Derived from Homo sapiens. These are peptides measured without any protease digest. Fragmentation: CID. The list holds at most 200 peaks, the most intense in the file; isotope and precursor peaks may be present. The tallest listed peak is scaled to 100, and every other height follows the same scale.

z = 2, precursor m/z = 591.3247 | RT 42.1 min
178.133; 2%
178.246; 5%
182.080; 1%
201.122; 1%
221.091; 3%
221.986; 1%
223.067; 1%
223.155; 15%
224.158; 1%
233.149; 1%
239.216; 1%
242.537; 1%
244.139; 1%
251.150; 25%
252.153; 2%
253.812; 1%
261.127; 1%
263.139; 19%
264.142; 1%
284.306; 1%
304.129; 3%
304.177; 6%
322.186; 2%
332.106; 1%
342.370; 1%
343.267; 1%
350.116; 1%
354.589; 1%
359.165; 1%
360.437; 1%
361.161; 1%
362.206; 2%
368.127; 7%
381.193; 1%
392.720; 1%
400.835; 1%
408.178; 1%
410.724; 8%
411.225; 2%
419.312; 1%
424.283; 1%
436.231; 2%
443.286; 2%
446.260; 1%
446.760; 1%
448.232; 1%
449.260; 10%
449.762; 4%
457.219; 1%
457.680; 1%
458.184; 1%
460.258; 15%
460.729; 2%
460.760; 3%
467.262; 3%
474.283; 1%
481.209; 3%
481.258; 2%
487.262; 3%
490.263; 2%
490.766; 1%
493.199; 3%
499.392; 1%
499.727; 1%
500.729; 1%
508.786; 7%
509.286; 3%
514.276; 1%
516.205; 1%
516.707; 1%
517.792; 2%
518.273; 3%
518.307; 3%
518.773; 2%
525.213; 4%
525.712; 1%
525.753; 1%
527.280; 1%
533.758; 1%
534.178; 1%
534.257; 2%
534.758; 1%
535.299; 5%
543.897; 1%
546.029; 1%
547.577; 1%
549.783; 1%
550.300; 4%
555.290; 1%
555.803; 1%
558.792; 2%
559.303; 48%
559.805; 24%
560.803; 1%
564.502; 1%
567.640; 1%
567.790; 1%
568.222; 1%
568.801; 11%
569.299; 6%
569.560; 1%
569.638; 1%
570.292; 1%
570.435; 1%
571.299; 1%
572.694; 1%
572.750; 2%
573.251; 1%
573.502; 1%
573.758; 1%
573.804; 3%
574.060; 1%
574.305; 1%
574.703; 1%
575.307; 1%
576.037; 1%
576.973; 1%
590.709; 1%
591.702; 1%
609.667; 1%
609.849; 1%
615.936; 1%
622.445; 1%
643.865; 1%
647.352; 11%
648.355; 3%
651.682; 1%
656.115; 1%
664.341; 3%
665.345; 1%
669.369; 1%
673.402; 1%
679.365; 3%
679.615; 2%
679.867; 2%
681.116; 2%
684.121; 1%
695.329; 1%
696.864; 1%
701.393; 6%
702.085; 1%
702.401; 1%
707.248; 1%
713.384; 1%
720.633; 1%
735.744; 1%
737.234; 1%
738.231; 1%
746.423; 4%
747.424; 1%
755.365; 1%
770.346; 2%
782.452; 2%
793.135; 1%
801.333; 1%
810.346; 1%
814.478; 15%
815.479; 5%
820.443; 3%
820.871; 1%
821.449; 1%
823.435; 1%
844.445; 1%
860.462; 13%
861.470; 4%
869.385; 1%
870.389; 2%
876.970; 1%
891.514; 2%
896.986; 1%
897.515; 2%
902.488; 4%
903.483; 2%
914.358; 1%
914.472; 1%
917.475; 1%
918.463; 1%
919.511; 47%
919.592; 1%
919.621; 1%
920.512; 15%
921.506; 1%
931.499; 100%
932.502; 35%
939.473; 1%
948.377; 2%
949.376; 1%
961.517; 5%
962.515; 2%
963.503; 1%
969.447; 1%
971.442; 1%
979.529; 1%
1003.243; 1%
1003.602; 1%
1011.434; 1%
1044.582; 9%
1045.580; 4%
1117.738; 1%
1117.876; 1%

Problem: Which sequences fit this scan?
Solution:
* HIANVERVPF 99%

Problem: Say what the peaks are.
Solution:
  223.155 a2
  224.158 a2 M+1
  251.150 b2
  252.153 b2 M+1
  263.139 y2
  264.142 y2 M+1
  304.177 b3-H2O
  322.186 b3
  362.206 y3
  410.724 b7^2
  411.225 b7^2 M+1
  436.231 b4
  460.258 b8^2
  460.760 b8^2 M+1
  508.786 b9^2
  509.286 b9^2 M+1
  514.276 y9-NH3^2
  518.273 b5-NH3
  518.307 y4
  535.299 b5
  647.352 y5
  648.355 y5 M+1
  664.341 b6
  665.345 b6 M+1
  746.423 y6
  747.424 y6 M+1
  820.443 b7
  821.449 b7 M+1
  860.462 y7
  861.470 y7 M+1
  891.514 a8
  902.488 b8-NH3
  914.472 y8-NH3
  919.511 b8
  920.512 b8 M+1
  931.499 y8
  932.502 y8 M+1
  1044.582 y9
  1045.580 y9 M+1